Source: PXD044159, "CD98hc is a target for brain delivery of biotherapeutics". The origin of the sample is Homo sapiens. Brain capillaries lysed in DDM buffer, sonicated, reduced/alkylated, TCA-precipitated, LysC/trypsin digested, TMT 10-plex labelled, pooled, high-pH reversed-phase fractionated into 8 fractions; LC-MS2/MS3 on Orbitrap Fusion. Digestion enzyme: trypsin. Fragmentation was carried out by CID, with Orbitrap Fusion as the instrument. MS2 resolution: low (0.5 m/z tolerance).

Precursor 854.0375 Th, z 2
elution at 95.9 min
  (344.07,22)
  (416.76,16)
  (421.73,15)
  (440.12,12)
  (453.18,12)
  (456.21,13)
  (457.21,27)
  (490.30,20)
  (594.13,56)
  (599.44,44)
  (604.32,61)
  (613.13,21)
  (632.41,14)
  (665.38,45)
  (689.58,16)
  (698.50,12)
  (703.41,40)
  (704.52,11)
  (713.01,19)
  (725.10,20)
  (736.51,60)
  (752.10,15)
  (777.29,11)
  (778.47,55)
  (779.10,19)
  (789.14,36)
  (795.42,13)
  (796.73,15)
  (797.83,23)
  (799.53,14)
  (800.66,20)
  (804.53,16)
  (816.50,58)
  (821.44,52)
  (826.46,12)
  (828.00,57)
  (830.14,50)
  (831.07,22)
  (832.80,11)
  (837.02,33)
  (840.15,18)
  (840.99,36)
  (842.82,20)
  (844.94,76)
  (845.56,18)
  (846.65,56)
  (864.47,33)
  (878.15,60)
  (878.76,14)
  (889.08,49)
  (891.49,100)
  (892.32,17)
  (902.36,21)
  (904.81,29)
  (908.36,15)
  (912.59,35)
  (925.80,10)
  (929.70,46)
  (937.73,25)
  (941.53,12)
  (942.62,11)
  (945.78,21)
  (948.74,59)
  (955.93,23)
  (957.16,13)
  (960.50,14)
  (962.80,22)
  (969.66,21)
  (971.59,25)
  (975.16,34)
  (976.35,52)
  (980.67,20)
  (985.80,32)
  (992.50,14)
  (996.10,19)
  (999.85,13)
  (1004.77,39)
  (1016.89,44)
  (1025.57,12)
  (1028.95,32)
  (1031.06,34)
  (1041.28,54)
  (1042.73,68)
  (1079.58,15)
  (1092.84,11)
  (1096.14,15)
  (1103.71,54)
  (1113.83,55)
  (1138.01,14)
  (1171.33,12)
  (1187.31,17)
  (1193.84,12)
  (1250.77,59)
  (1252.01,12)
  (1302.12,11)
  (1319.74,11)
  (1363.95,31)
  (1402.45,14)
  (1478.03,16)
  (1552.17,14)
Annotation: {"344.07": "b1+", "457.21": "b2+", "490.30": "y2+", "604.32": "y3+", "665.38": "b4+", "703.41": "y4+", "704.52": "y4+ iso1", "778.47": "b5+", "816.50": "y5+", "844.94": "p-H2O++", "891.49": "b6+", "892.32": "b6+ iso1", "929.70": "y6+", "1004.77": "b7+", "1042.73": "y7+", "1103.71": "b8+", "1113.83": "y8+", "1250.77": "y9+", "1363.95": "y10+"}
Peptide call: (tmt)-NLHALILVNNK(tmt)
Match probability: 99%
Modified residues: a TMT 6/10/11-plex tag on the N-terminus and a TMT 6/10/11-plex tag on K11
Chemical formula: C72[13C]8H137N19[15N]2O19
Precursor error: -0.2 ppm
Share of listed intensity explained: 31%
Bond coverage: 9 of 10
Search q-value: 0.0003
Source protein: Decorin (DCN, P07585)
Protein positions: 106-116
Organism: Homo sapiens
Precursor neutral mass: 1706.060 Da